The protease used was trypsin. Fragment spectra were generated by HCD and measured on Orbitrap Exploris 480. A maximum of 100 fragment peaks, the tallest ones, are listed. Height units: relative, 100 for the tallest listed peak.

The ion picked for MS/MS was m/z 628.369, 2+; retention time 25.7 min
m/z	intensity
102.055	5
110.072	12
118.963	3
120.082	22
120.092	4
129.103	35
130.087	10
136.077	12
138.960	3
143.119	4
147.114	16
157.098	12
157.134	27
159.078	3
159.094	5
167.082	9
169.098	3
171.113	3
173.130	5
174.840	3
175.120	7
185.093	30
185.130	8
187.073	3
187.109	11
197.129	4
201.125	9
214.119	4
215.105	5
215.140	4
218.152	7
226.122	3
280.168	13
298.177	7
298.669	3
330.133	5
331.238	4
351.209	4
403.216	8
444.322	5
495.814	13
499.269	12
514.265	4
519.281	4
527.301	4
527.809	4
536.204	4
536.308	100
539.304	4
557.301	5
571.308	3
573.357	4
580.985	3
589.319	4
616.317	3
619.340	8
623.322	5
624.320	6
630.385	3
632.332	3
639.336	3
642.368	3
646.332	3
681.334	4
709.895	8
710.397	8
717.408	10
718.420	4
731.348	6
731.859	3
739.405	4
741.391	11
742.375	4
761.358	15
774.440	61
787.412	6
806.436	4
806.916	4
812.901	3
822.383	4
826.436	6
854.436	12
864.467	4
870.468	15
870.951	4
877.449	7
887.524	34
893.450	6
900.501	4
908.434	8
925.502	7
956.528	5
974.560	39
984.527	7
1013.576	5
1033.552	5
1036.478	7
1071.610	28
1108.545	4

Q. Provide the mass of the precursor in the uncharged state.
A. Mass (neutral) 1254.723 Da, computed as (m/z − 1.00728) × 2.

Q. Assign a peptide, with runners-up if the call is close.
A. ALPSIGSGEILAK
Match probability: 99%

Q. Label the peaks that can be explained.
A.
mz,ion
147.114,y1
218.152,y2
331.238,y3
444.322,y4
573.357,y5
630.385,y6
717.408,y7
774.440,y8
887.524,y9
974.560,y10
1071.610,y11
536.308,y11^2
185.130,b2
925.502,b10
129.103,y1-H2O
130.087,y1-NH3
201.125,y2-NH3
527.301,y11-H2O^2
351.209,b4-H2O
157.134,a2
143.119,int IG-CO
157.098,int PS-CO
159.078,int GE-CO
167.082,int PS-H2O
171.113,int IG
185.093,int PS
187.073,int GE
280.168,int LPS-H2O
298.177,int LPS
102.055,immonium E

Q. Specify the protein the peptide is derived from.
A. Alcohol dehydrogenase GroES-like domain protein (DEACI_1568, A0A8S0Y2J9), residues 18 to 30.

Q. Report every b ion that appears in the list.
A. b2 and b10.